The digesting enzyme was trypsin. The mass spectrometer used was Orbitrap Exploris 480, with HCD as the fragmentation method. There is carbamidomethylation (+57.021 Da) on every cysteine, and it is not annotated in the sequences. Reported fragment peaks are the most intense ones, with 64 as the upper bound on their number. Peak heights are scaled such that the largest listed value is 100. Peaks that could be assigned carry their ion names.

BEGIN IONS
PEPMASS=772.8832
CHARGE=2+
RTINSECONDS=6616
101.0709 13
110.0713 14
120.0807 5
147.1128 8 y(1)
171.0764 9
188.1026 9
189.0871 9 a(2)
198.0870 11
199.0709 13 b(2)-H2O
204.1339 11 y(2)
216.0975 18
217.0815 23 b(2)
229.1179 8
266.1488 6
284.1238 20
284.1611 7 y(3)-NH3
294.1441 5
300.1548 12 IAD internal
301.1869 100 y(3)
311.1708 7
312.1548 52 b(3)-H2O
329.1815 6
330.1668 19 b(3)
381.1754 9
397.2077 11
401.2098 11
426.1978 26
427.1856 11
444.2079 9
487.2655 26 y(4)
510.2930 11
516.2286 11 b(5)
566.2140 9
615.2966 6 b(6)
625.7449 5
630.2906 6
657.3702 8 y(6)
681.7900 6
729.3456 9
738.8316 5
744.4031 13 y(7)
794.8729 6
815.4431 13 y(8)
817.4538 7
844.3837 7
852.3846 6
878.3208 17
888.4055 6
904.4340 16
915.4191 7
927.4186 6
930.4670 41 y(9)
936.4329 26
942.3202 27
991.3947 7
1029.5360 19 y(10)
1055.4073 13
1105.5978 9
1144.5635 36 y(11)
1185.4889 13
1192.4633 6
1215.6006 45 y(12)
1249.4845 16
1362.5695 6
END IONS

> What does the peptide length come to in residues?
Residues: 15.

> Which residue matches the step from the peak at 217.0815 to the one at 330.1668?
Delta = 113.0853; match: leucine or isoleucine (L/I) (residue mass 113.0841).

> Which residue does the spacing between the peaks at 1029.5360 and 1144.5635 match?
The gap comes to 115.0275. The residue that fits is aspartate (D), residue mass 115.0269.

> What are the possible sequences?
DTIADVDASGLWPGK (confidence 99%)
Likely also present: QSLDPADLLIGHIGGM[+15.9949]DCCAR (3+, m/z 772.36): 216.0975 = b(2) | 329.1815 = b(3) | 444.2079 = b(4) | 566.2140 = y(4) | 942.3202 = y(8) | 1055.4073 = y(9) | 1192.4633 = y(10) | 1249.4845 = y(11) | 1362.5695 = y(12)